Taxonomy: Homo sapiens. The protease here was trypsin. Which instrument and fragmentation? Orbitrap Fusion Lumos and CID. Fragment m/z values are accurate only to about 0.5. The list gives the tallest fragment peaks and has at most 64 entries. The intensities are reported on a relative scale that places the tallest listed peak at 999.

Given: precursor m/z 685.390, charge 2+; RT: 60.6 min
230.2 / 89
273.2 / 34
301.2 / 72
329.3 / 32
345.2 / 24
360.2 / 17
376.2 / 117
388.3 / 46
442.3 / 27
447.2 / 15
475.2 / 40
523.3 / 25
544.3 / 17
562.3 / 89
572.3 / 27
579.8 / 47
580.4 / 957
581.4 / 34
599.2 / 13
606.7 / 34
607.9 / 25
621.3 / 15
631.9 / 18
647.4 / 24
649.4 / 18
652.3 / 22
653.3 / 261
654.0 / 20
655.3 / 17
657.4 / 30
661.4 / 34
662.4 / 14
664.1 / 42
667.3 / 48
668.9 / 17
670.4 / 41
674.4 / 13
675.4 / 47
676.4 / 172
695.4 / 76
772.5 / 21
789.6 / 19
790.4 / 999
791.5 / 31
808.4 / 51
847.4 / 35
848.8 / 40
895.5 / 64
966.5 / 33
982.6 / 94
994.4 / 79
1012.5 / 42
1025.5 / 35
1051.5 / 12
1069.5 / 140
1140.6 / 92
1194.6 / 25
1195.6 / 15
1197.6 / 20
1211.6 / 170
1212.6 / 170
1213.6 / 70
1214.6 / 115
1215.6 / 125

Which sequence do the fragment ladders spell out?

Precursor at m/z 685.390 and 2+, hence neutral mass 1368.765 Da.

y series read C-terminus first; origin at water plus a proton (19.018):
y1 376.2: +357.2 = K(+229.16)
y2 523.3: +147.1 = F
y3 580.4: +57.1 = G
y4 695.4: +115.0 = D
y5 808.4: +113.0 = L/I
y6 895.5: +87.1 = S
y7 982.6: +87.1 = S
y8 1069.5: +86.9 = S
Interval from the last y ion to the full peptide (MH+): 300.3 = A with the terminal +229.16

b ladder, starting at 1.007 for a proton, read from the N-terminus:
b1 301.2: +300.2 = A with the terminal +229.16
b2 388.3: +87.1 = S
b3 475.2: +86.9 = S
b4 562.3: +87.1 = S
b5 675.4: +113.1 = L/I
b6 790.4: +115.0 = D
b7 847.4: +57.0 = G
b8 994.4: +147.0 = F
How far from the last b ion to MH+ minus water? 357.4 = K(+229.16)

[+229.1629]-ASSSLDGFK[+229.1629], calculated mass 1368.765 Da, is the peptide that was matched. The masses do not tell L from I, so that choice is not read from the ladders.

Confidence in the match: confident
Matched peaks: 790.4 b6, 580.4 y3, 676.4 precursor-H2O²⁺, 1069.5 y8, 376.2 y1, 982.6 y7, 562.3 b4, 994.4 b8, 695.4 y4, 301.2 b1, 895.5 y6, 808.4 y5, 675.4 b5, 388.3 b2, 475.2 b3, 847.4 b7, 273.2 a1, 581.4 y3 13C, 966.5 a8, 657.4 b5-H2O, 523.3 y2, 647.4 a5, 772.5 b6-H2O, 544.3 b4-H2O, 447.2 a3, 1051.5 y8-H2O